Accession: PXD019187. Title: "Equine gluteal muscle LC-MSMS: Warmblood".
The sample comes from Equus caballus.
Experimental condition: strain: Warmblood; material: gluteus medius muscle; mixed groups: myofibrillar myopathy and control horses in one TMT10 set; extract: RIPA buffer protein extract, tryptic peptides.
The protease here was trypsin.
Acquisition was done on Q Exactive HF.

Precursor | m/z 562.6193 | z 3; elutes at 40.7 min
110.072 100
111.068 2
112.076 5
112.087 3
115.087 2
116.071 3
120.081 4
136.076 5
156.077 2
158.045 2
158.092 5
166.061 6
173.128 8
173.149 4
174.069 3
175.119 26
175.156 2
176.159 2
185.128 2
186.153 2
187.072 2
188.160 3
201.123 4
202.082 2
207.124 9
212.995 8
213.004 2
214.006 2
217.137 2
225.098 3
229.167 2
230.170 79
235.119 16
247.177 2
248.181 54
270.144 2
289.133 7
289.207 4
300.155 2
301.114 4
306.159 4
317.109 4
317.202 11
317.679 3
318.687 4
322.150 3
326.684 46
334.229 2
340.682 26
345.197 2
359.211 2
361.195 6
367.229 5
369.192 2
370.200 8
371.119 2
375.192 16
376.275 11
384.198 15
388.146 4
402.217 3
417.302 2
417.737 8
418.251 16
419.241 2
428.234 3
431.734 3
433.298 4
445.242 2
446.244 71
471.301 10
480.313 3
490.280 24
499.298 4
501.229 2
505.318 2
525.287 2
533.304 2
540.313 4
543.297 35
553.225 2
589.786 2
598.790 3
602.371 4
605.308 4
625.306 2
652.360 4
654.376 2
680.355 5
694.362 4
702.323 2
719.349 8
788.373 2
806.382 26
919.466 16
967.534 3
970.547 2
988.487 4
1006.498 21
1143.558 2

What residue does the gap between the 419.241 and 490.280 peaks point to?
With a residue mass of 71.037, alanine (A) matches the gap of 71.039.

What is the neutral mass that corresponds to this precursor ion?
M = (m/z − 1.00728) × 3 = 1684.836 Da.

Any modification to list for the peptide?
Yes, the peptide has a TMT 6/10/11-plex tag on the N-terminus.

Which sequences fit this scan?
[TMT6plex]-SEPHSLSNDALMR
Reliability: 99%
Could also be: none

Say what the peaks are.
110.07 = immonium H, 112.09 = immonium R-NH3, 158.09 = y1-NH3, 173.13 = int. SL-CO, 175.12 = y1, 185.13 = int. AL, 187.07 = int. DA, 201.12 = int. SL, 202.08 = int. SN, 207.12 = int. PH-CO, 225.10 = int. HS, 230.17 = whole tag, 235.12 = int. PH, 289.13 = y2-NH3, 289.21 = a1, 300.16 = int. DAL, 301.11 = int. NDA, 306.16 = y2, 317.11 = int. SND, 317.20 = b1, 322.15 = int. PHS, 340.68 = b4++, 375.19 = b5-H2O++, 384.20 = b5++, 388.15 = int. SNDA, 402.22 = y3-NH3, 418.25 = a2, 419.24 = y3, 428.23 = b2-H2O, 431.73 = b6-H2O++, 446.24 = b2, 490.28 = y4, 525.29 = b3-H2O, 543.30 = b3, 589.79 = b9-H2O++, 598.79 = b9++, 605.31 = y5, 625.31 = b10-H2O++, 652.36 = a4, 680.36 = b4, 702.32 = y6-NH3, 719.35 = y6, 788.37 = y7-H2O, 806.38 = y7, 919.47 = y8, 988.49 = y9-H2O, 1006.50 = y9, 1143.56 = y10

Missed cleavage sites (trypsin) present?
Missed sites: 0.